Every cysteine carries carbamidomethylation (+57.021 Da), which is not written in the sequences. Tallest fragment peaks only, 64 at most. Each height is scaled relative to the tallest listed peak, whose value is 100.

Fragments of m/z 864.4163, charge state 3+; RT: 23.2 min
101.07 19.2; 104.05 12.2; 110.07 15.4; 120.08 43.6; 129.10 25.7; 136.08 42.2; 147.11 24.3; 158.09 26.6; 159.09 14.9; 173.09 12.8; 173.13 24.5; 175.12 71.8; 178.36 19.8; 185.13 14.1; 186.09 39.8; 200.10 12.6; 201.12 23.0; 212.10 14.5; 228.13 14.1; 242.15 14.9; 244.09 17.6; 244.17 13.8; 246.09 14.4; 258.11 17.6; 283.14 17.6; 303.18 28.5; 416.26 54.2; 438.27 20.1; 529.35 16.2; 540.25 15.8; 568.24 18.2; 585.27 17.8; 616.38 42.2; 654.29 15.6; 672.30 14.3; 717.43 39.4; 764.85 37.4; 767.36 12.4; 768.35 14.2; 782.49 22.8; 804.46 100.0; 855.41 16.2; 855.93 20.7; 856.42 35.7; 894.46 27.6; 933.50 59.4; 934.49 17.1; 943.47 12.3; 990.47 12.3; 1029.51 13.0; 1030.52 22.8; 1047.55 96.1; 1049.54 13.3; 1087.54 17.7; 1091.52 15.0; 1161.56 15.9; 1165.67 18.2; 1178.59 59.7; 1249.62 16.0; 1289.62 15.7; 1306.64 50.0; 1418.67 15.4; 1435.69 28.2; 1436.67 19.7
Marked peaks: y1 +R = 175.12; y2 +Q = 303.18; y3 +L = 416.26; y4 +I = 529.35; y5 +S = 616.38; y6 +T = 717.43; y7 +S = 804.46; y8 +E = 933.50; y9 +N = 1047.55; y10 +M = 1178.59; y11 +A = 1249.62; y12 +G = 1306.64; y13 +E = 1435.69; b2 +NA = 186.09; b6 = 585.27; b7 +S = 672.30; b9 +IA = 856.42; y9-NH3 = 1030.52; y10-NH3 = 1161.56; y12-NH3 = 1289.62; y13-NH3 = 1418.67; b6-NH3 = 568.24; b7-H2O = 654.29; b8-H2O = 767.36; b8-NH3 = 768.35; a2 = 158.09; int. TA = 173.09; int. IS-CO = 173.13; int. IA = 185.13; int. AQ = 200.10; int. IS = 201.12; int. LQ = 242.15; int. NE = 244.09; int. MN = 246.09; int. AEG = 258.11; imm Q = 101.07; imm M = 104.05
Suggested sequence: NANDGISIAQTAEGAMNESTSILQR (prob. 99%)
PTMs: none; Molecular formula: C104H175N33O42S; Calculated monoisotopic mass: 2590.2293 Da; Precursor error: -0.9 ppm; Intensity explained: 67%; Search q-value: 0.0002; Protein: Flagellin A (flaA, P0C6C3); Organism: Vibrio cholerae; Residues the ladder does not order: N1-A2, N3-I6, I8-A9, Q10-A12

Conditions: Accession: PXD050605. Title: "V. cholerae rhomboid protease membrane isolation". Derived from Vibrio cholerae O1 biovar El Tor str. N16961. The sample: strain: N16961; material: membrane fraction; fraction: gel band 10. Enzyme: trypsin. The instrument in this experiment was Orbitrap Fusion Lumos.